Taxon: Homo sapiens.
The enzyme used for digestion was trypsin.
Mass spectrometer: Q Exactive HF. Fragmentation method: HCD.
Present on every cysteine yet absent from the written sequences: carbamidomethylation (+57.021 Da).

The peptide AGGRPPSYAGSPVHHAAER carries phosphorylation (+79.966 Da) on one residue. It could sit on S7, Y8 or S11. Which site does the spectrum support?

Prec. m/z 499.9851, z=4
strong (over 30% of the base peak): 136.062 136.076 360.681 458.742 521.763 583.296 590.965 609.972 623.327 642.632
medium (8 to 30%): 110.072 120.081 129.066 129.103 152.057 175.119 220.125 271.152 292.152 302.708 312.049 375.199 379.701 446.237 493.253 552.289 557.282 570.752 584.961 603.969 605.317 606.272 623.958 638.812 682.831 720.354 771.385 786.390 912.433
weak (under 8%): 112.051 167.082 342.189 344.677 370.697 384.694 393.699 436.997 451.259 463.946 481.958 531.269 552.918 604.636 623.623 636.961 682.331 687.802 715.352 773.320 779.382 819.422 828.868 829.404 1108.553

A fit to y10^2 at 570.752, y11^2 at 606.272 and b8 at 786.390 is obtained with S11 and not with Y8. The evidence from y11^2 at 606.272, b7 at 623.327 and b8 at 786.390 fits S11 and not S7. Assigned site S11: AGGRPPSYAGS[+79.9663]PVHHAAER.

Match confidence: very strong, 99%
What each peak is: {"immonium H": 110.072, "b2": 129.066, "immonium Y": 136.076, "y1": 175.119, "b5^2": 220.125, "int(GGR)": 271.152, "y5^2": 292.152, "b4": 342.189, "y6^2": 360.681, "y3": 375.199, "b8-H2O^2": 384.694, "b8^2": 393.699, "y4": 446.237, "y8^2": 458.742, "y9-H3PO4^2": 493.253, "y10-H3PO4^2": 521.763, "y11-H3PO4^2": 557.282, "y10^2": 570.752, "y5": 583.296, "b7-H2O": 605.317, "y11^2": 606.272, "b7": 623.327, "y17^3": 623.623, "y17^3 iso1": 623.958, "y12-H3PO4^2": 638.812, "y18^3": 642.632, "y13-H3PO4^2": 682.331, "y13-H3PO4^2 iso1": 682.831, "y12^2": 687.802, "y6": 720.354, "y15-H3PO4^2": 779.382, "b8": 786.390, "y7": 819.422}